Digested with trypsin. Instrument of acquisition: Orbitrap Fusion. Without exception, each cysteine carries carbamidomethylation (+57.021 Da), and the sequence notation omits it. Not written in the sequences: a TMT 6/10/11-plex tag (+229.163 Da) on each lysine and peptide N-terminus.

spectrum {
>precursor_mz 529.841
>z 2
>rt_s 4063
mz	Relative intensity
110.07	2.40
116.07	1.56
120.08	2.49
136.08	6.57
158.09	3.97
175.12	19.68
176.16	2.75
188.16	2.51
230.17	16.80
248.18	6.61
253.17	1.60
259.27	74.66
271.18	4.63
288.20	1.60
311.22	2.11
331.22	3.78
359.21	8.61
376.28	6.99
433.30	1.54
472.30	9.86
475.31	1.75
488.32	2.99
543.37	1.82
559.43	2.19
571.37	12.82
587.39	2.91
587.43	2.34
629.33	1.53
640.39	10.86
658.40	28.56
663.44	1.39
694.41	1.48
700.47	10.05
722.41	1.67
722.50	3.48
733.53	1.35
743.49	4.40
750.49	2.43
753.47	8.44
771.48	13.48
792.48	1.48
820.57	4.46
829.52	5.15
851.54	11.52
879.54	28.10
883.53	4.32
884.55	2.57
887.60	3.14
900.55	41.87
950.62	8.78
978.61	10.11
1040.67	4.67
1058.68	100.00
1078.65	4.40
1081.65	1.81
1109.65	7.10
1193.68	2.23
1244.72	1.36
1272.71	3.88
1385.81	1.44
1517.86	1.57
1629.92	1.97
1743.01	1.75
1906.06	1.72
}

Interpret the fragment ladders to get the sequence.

The neutral mass of the precursor (m/z 529.841, 2+) is 1057.667 Da.

The y ladder begins at 19.018 (water plus a proton) and is read from the C-terminus:
y1 175.12: +156.10 = R
y2 288.20: +113.08 = L/I
y4 488.32: +200.12 = a gap that could be L/I + S, or T + V
y5 587.39: +99.07 = V
y6 700.47: +113.08 = L/I
Whole peptide (MH+) minus the last y ion: 358.20 = E with the terminal +229.16

b ladder, read from the N-terminal end, beginning with a proton (1.007):
b1 359.21: +358.20 = E with the terminal +229.16
b2 472.30: +113.09 = L/I
b3 571.37: +99.07 = V
b4 658.40: +87.03 = S
b5 771.48: +113.08 = L/I
Difference between MH+ less water and the last b ion: 269.18 = a gap that could be L/I + R

ELVSLLR is the matched peptide, and its calculated mass is 1057.670 Da. The steps do not tell L from I, so the letters chosen there are not shown by the ladders.

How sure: high, 99%
Ion assignments: y(1)-17 (158.09); y(1) (175.12); cleaved tag (230.17); y(2)-17 (271.18); y(2) (288.20); a(1) (331.22); b(1) (359.21); b(2) (472.30); y(4) (488.32); a(3) (543.37); b(3) (571.37); y(5) (587.39); b(4)-18 (640.39); b(4) (658.40); y(6) (700.47); a(5) (743.49); b(5)-18 (753.47); b(5) (771.48); parent (1058.68)